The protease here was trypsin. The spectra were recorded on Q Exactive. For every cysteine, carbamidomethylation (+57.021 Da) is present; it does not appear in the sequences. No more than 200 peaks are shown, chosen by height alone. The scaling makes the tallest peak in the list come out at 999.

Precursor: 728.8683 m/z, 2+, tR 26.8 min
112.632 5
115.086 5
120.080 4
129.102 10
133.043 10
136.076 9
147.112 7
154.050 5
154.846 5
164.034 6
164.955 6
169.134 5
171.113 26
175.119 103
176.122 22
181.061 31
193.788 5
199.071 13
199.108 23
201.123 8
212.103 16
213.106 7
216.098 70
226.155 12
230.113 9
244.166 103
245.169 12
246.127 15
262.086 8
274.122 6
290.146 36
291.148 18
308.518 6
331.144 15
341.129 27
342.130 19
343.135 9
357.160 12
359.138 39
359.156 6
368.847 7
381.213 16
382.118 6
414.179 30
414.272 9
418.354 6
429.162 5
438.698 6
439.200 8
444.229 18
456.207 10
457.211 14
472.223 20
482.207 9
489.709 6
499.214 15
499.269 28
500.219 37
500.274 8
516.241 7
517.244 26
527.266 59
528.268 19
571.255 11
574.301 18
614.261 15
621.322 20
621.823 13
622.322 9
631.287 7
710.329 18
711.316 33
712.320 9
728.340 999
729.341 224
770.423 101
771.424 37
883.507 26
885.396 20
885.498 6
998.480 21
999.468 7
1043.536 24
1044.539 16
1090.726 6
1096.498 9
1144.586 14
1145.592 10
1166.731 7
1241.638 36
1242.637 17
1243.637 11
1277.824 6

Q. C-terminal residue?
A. Lysine (K)

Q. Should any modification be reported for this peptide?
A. No, none.

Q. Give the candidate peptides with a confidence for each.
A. SQPTCLPVCGIPK
How sure: near certain, 99%

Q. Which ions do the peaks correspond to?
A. y_1-18 (129.10) | immonium C(cam) (133.04) | y_1 (147.11) | b_2-17 (199.07) | b_2 (216.10) | y_2-18 (226.16) | y_2 (244.17) | y_2+i (245.17) | int CGI (331.14) | int PTC-18 (341.13) | int PVC (357.16) | int PTC (359.14) | int PVCG (414.18) | y_4 (414.27) | int PTCL (472.22) | int PVCGI (527.27) | int PVCGI+i (528.27) | y_5 (574.30) | y_11(2+) (621.32) | y_11(2+)+i (621.82) | y_11(2+)+2i (622.32) | y_7 (770.42) | y_7+i (771.42) | y_8 (883.51) | y_9 (1043.54) | y_9+i (1044.54) | y_10 (1144.59) | y_10+i (1145.59) | y_11 (1241.64) | y_11+i (1242.64) | y_11+2i (1243.64)

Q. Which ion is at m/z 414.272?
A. The ion y_4 gives the peak at m/z 414.272; it corresponds to the last 4 residues (GIPK), charge 1+.